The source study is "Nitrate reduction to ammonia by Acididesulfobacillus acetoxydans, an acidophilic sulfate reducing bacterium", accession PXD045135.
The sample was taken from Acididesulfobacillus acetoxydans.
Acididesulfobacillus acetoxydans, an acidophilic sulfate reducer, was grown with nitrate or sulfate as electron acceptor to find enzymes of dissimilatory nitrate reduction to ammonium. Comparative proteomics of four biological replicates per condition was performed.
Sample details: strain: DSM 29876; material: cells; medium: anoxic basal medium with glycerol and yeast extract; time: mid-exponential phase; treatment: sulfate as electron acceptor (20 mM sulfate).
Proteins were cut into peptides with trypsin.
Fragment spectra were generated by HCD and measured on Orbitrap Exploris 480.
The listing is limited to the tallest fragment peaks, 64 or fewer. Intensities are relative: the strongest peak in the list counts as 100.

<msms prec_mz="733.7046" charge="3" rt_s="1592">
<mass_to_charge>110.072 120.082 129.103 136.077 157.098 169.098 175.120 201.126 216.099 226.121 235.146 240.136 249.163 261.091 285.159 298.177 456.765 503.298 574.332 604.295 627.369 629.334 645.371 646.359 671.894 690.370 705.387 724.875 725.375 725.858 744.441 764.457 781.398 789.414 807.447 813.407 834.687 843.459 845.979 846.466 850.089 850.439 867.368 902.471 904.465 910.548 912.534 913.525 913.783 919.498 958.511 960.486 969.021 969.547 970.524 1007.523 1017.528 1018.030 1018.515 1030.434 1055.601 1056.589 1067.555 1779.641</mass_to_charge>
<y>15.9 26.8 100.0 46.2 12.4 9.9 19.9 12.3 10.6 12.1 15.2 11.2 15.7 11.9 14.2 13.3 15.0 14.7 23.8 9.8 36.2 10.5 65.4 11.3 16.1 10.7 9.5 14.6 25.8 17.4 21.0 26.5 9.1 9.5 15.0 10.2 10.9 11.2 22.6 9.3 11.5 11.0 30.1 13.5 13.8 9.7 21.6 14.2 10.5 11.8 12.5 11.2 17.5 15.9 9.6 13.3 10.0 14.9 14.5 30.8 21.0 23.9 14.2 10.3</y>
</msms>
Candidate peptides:
1. MGHPESEVYLSGPAVAAASAVR - 90%
Modified residues: none
Chemical formula: C95H151N27O31S
Calculated mass: 2198.0790 Da
Mass error: +5.9 ppm
Intensity explained: 34%
Backbone bonds with an ion: 10 of 21
Taxon: Acididesulfobacillus acetoxydans
Stretches of unproven order: M1-V8, P13-A14, A18-V21
Peak annotations: 645.371 is y7 | 136.077 is Y immonium | 627.369 is y7-H2O | 1030.434 is b9 | 867.368 is b8 | 1056.589 is y12 | 574.332 is y6 | 912.534 is y10 | 744.441 is y8 | 175.120 is y1 | 110.072 is H immonium | 969.547 is y11 | 456.765 is y10²⁺ | 503.298 is y5 | 226.121 is internal-GPA